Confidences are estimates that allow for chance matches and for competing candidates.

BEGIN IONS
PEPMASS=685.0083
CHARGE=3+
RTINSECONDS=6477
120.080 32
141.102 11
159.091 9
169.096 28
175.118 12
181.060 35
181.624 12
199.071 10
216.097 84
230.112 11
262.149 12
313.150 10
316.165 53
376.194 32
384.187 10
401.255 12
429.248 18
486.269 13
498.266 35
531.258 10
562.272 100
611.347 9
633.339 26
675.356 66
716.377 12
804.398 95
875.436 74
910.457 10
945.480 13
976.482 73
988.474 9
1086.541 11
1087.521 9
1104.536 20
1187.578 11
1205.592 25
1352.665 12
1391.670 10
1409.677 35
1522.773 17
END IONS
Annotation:
| m/z | ion |
|---|---|
| 175.118 | y1 |
| 262.149 | y2 |
| 376.194 | y3 |
| 562.272 | y4 |
| 675.356 | y5 |
| 804.398 | y6 |
| 875.436 | y7 |
| 976.482 | y8 |
| 1104.536 | y9 |
| 1205.592 | y10 |
| 1352.665 | y11 |
| 1409.677 | y12 |
| 1522.773 | y13 |
| 216.097 | b2 |
| 313.150 | b3 |
| 384.187 | b4 |
| 531.258 | b5 |
| 1087.521 | y9-NH3 |
| 1187.578 | y10-H2O |
| 1391.670 | y12-H2O |
| 910.457 | y16-H2O^2 |
| 199.071 | b2-NH3 |
| 141.102 | internal PA-CO |
| 169.096 | internal PA |
| 230.112 | internal TQ |
| 316.165 | internal PAF |
| 429.248 | internal PAFL |
| 486.269 | internal PAFLG |
| 633.339 | internal PAFLGF |
| 120.080 | Imm-F |
| 159.091 | Imm-W |
Rank 1: SQPAFLGFTQTAEIWNSR (confidence 99%)
Chemical formula: C93H137N25O28; Monoisotopic mass: 2052.0065 Da; Mass error: -1.7 ppm; Explained intensity: 86%; Bonds covered: 16 of 17; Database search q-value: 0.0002; Neutral mass: 2052.003 Da; Residues whose order the peaks leave open: S1-Q2

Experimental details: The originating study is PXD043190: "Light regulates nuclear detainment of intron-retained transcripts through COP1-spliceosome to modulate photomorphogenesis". Source species: Arabidopsis thaliana. Sample details: genotype: DCS3 overexpression (HA tag); treatment: immunoprecipitation bait DCS3 (HA tag). Digestion of the proteins employed trypsin. Instrument used: Orbitrap Fusion. Fragmentation used: HCD.